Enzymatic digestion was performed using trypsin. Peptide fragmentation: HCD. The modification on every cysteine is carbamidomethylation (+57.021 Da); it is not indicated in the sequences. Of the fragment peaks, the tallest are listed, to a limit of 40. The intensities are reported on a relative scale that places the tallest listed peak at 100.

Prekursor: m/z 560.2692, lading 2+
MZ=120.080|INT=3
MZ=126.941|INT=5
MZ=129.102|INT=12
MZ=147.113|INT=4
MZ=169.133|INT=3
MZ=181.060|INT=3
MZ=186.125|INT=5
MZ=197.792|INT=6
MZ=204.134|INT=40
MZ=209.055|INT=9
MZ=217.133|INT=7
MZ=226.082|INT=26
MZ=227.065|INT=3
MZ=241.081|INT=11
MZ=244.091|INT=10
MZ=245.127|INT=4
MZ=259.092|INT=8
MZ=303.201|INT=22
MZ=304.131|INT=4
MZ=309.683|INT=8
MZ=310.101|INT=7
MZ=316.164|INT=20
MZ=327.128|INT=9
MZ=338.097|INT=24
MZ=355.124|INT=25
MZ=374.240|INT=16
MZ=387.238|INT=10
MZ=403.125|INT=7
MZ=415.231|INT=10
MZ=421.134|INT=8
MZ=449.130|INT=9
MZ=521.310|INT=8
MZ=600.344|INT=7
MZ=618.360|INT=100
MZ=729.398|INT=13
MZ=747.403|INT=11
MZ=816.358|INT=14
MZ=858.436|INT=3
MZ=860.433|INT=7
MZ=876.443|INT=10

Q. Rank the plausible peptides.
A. ENEEPFAVGK (0.99)

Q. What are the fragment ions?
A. 618.360 = y6 | 204.134 = y2 | 226.082 = b2-H2O | 355.124 = b3-H2O | 303.201 = y3 | 316.164 = int. PFA | 374.240 = y4 | 729.398 = y7-H2O | 129.102 = y1-H2O | 747.403 = y7 | 241.081 = int. EE-H2O | 415.231 = int. PFAV | 244.091 = b2 | 876.443 = y8 | 521.310 = y5 | 259.092 = int. EE | 309.683 = y6++ | 217.133 = int. PF-CO | 186.125 = y2-H2O | 245.127 = int. PF | 147.113 = y1 | 227.065 = b2-NH3 | 858.436 = y8-H2O | 120.080 = imm F

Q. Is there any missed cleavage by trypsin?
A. It has none.

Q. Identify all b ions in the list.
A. b2.